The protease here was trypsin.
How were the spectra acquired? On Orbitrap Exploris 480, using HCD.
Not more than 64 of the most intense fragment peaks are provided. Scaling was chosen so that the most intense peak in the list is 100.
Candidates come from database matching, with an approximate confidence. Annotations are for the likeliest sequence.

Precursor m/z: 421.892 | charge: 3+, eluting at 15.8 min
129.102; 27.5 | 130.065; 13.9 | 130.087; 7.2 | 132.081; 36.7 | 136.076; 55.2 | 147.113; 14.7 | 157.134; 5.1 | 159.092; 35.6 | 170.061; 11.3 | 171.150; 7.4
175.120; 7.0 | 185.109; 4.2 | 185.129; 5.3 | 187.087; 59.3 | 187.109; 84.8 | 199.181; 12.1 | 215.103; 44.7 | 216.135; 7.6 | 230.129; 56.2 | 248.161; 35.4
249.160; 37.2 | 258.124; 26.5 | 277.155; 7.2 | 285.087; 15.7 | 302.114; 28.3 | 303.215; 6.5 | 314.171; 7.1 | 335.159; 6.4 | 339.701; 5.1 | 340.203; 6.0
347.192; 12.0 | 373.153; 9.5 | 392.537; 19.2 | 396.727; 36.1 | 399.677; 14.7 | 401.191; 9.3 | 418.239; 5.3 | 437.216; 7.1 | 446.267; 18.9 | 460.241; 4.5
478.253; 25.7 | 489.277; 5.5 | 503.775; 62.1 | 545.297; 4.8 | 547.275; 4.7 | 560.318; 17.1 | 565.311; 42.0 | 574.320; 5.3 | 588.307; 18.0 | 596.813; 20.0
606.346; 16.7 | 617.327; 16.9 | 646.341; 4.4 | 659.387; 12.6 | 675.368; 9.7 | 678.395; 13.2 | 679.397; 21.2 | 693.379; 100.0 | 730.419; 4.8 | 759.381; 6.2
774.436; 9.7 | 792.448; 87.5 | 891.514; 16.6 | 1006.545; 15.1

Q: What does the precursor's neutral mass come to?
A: 1262.654 Da; that is (m/z − 1.00728) times 3.

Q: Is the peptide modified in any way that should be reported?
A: None to report.

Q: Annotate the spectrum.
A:
ion	m/z
y1-H2O	129.102
y1-NH3	130.087
y1	147.113
imm. W	159.092
int VS	187.109
int DV	215.103
int SK	216.135
a2	230.129
y2	248.161
b2	258.124
int WD	302.114
int DVV	314.171
y6^2	347.192
b3	373.153
y7^2	396.727
y4-H2O	460.241
y4	478.253
y9^2	503.775
y10-NH3^2	588.307
y10^2	596.813
y5	606.346
y6-H2O	675.368
y6	693.379
y7-H2O	774.436
y7	792.448
y8	891.514
y9	1006.545

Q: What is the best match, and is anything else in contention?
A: AWDVVSKTETK
Reliability: confident

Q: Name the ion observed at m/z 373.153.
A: The peak at m/z 373.153 is b3: the first 3 residues (AWD), charge 1+.

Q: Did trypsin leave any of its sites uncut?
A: 1, on the C-terminal side of K7.